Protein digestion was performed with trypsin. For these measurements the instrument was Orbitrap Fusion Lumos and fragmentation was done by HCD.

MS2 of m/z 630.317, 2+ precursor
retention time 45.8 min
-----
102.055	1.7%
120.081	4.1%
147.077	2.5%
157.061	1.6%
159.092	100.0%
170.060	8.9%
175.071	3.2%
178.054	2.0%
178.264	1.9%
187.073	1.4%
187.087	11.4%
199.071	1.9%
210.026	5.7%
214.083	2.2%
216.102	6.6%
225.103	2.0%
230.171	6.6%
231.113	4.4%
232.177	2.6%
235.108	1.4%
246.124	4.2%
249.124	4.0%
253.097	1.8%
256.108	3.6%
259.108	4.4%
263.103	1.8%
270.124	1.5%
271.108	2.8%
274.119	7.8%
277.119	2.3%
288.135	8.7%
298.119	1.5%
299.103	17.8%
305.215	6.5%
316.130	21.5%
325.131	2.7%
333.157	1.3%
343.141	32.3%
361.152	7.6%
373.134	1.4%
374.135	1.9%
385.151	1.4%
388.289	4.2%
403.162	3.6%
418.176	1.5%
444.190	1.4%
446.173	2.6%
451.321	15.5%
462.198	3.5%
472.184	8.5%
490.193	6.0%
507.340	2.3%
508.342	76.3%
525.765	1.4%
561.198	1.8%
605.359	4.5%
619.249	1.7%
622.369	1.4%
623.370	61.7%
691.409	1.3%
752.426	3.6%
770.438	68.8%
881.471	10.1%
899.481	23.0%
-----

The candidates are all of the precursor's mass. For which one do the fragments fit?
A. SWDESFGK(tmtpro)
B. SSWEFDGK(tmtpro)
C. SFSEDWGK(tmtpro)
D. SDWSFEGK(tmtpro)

Answer: B, SSWEFDGK(tmtpro). How many b and y ions match? 3 for A, 8 for B, 3 for C and 2 for D.

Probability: 0.99
Peak annotations:
451.321  y1
508.342  y2
623.370  y3
770.438  y4
899.481  y5
175.071  b2
361.152  b3
490.193  b4
605.359  y3-H2O
752.426  y4-H2O
881.471  y5-H2O
157.061  b2-H2O
343.141  b3-H2O
472.184  b4-H2O
619.249  b5-H2O
147.077  a2
333.157  a3
462.198  a4
235.108  internal FD-CO
246.124  internal SW-CO
249.124  internal EF-CO
256.108  internal SW-H2O
259.108  internal EF-H2O
263.103  internal FD
274.119  internal SW
277.119  internal EF
288.135  internal WE-CO
298.119  internal WE-H2O
316.130  internal WE
385.151  internal SWE-H2O
403.162  internal SWE
102.055  immonium E
120.081  immonium F
159.092  immonium W
305.215  intact tag